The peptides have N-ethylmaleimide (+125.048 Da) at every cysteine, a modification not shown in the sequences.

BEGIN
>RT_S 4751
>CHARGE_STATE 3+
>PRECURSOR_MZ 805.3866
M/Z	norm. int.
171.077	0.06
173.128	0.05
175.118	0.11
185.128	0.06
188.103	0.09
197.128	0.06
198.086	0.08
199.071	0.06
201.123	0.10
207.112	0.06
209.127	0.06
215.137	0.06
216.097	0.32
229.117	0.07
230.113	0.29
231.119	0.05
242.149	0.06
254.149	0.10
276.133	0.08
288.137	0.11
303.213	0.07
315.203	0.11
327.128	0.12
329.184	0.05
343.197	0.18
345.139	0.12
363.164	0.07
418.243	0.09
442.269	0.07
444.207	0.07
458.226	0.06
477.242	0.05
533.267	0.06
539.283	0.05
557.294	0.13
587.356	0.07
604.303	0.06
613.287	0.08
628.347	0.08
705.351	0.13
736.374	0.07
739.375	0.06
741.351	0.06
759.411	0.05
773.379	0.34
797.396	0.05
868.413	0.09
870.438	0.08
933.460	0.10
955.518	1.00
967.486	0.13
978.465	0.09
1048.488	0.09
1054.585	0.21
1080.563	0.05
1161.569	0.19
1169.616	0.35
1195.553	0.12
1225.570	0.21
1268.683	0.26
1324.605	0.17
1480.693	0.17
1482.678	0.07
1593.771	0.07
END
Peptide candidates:
- NTEISFQLGVEFDEVTADDRK picked at isotope +1 - 0.90
Monoisotopic mass: 2412.1445 Da
Cleavages seen: 14 of 20
Species: Rattus norvegicus
Neutral mass: 2413.138 Da (M+1 peak)
Order not shown by the fragments: N1-T2, S5-Q7, G9-V10, E14-V15, R20-K21
Annotation: a2 = 188.103 | b2-H2O = 198.086 | b2-NH3 = 199.071 | b2 = 216.097 | y2 = 303.213 | b3-H2O = 327.128 | b3 = 345.139 | internal-SFQ = 363.164 | y3 = 418.243 | b4 = 458.226 | y4 = 533.267 | y5 = 604.303 | y6 = 705.351 | y14²⁺ = 797.396 | b8 = 933.460 | y17²⁺ = 978.465 | y9 = 1048.488 | y10 = 1195.553 | y11 = 1324.605 | b13 = 1480.693 | y14 = 1593.771

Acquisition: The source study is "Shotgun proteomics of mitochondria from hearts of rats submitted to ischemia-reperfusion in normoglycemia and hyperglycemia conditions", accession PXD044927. The sample originates from Rattus norvegicus. The sample: material: cardiac mitochondria; treatment: ex vivo ischemia-reperfusion; medium: hyperglycemic Krebs-Henseleit buffer. The proteins had been digested by trypsin. Analysis was carried out on Q Exactive HF.